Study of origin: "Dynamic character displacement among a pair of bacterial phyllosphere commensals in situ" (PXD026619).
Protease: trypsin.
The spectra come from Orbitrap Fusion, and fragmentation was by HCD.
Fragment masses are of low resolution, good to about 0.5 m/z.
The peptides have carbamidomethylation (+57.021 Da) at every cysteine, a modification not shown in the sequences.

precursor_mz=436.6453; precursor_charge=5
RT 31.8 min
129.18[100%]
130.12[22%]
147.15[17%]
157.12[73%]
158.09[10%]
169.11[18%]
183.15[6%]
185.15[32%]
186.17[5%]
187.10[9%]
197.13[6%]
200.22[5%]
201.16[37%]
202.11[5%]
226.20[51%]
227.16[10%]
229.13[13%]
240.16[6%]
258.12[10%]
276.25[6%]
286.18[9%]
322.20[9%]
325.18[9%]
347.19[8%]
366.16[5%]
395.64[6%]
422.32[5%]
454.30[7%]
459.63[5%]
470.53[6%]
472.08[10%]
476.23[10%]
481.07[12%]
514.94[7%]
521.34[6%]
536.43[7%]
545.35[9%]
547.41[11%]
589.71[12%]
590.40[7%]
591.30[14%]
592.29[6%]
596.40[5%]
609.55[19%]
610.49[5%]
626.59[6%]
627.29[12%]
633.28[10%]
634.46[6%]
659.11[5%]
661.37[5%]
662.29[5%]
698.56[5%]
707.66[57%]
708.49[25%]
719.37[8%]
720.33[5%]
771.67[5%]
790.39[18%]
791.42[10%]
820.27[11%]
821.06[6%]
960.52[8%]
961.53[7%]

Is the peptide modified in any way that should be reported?
No modification to report.

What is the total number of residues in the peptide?
Residues: 21.

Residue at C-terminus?
Lysine, written K.

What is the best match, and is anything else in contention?
ALVEGAPKPVKEGIAKDEAEK
Confidence in the match: 99%

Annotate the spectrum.
147.15 → y1
276.25 → y2
347.19 → y3
476.23 → y4
591.30 → y5
719.37 → y6
790.39 → y7
960.52 → y9
545.35 → y10++
609.55 → y11++
659.11 → y12++
707.66 → y13++
771.67 → y14++
820.27 → y15++
589.71 → y17+++
185.15 → b2
129.18 → y1-H2O
258.12 → y2-H2O
157.12 → a2
592.29 → y5 13C
791.42 → y7 13C

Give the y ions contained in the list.
y1, y2, y3, y4, y5, y6, y7, y9, y10, y11, y12, y13, y14, y15 and y17.

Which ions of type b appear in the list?
b2.

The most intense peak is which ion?
The ion observed at m/z 129.18 is y1-H2O. It represents the last residue (K), charge 1+ after loss of water.

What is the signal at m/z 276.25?
At m/z 276.25: y2, corresponding to the last 2 residues (EK), charge 1+.